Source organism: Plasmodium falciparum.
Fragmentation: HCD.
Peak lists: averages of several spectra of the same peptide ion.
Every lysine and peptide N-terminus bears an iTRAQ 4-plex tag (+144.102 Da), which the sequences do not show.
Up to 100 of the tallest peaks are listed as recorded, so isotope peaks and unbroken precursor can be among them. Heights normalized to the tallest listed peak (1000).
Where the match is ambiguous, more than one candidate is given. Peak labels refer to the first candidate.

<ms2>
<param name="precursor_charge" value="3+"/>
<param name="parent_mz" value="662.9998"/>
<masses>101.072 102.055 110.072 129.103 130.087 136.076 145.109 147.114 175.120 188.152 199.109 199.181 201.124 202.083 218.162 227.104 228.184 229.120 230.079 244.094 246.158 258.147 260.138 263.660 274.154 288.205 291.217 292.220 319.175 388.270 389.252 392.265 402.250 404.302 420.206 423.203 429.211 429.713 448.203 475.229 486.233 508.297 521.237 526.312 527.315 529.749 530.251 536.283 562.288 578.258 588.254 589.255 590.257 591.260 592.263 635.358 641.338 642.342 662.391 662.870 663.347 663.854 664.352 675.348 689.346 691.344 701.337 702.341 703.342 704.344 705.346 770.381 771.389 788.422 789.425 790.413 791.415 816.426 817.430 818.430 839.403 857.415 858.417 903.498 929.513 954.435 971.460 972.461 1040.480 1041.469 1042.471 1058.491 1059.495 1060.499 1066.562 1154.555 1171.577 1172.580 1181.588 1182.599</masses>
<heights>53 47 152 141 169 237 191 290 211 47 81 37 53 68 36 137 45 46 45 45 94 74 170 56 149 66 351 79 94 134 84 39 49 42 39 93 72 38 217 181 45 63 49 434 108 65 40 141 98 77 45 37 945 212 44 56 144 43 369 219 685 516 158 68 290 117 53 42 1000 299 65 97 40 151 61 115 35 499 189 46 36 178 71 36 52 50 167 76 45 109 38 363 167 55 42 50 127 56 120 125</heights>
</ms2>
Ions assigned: y1 175.12, y2 288.21, y3 389.25, y4 526.31, y4++ 263.66, y5 641.34, y6 770.38, y7 857.42, y7++ 429.21, y8 971.46, y8++ 486.23, y9 1058.49, y9++ 529.75, y10 1171.58, b1 246.16, b3 475.23, b4 590.26, b5 703.34, b6 816.43, b7 929.51, y4-H2O 508.30, y7-H2O 839.40, y7-H2O++ 420.21, y8-NH3 954.44, y9-H2O 1040.48, y9-NH3 1041.47, y9-NH3++ 521.24, y10-NH3 1154.56, a1 218.16, a5 675.35, a6 788.42, LS internal 201.12, SN internal 202.08, DL internal 229.12, ND internal 230.08, Imm-E 102.06, Imm-H 110.07, intact tag 145.11, y7++ iso1 429.71, y4 iso1 527.32, y9++ iso1 530.25, b4 iso1 591.26, b4 iso2 592.26, y5 iso1 642.34, b5 iso1 704.34, b5 iso2 705.35, y6 iso1 771.39, a6 iso1 789.43, b6 iso1 817.43, b6 iso2 818.43, y7 iso1 858.42, y8 iso1 972.46, y9-NH3 iso1 1042.47, y9 iso1 1059.50, y9 iso2 1060.50, y10 iso1 1172.58
Likeliest peptide: TNDDLLLSNSEDHTIR
Probability: 99%
Lower-ranked matches: none
Mods: only the fixed ones
Chemical formula: C79[13C]3H135N24[15N]O32
Calculated mass: 1985.9776 Da
Order taken from the database: N2-D3